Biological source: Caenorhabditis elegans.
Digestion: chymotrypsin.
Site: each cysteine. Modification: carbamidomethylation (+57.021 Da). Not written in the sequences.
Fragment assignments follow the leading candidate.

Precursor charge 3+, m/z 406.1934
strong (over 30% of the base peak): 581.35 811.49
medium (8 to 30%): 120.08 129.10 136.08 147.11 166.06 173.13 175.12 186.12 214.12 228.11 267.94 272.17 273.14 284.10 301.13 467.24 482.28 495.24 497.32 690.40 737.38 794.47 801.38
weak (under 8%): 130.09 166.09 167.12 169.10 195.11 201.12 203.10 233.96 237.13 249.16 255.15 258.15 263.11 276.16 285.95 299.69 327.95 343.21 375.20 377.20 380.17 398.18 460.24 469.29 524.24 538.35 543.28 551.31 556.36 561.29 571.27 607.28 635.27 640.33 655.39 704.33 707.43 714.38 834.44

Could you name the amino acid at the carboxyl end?
Lysine, K.

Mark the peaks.
m/z 301.13: b2
m/z 129.10: y1-H2O
m/z 467.24: a4
m/z 136.08: imm(Y)
m/z 801.38: y7-H2O
m/z 273.14: a2
m/z 495.24: b4
m/z 147.11: y1
m/z 130.09: y1-NH3
m/z 398.18: b3
m/z 258.15: y2-H2O
m/z 460.24: y4-CH4SO
m/z 377.20: y3
m/z 524.24: y4
m/z 561.29: y5-CH4SO
m/z 380.17: b3-H2O
m/z 704.33: y6-H2O
m/z 276.16: y2
m/z 607.28: y5-H2O

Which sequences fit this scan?
YHPPPTM(ox)TEK (confident, 99%)

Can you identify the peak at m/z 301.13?
That's b2 at m/z 301.13, in other words the first 2 residues (YH), charge 1+.

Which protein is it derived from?
Small ribosomal subunit protein uS15m (mrps-15, Q9NAP9), residues 321 to 330.

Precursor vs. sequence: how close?
Computed m/z 406.1937, giving -0.9 ppm error.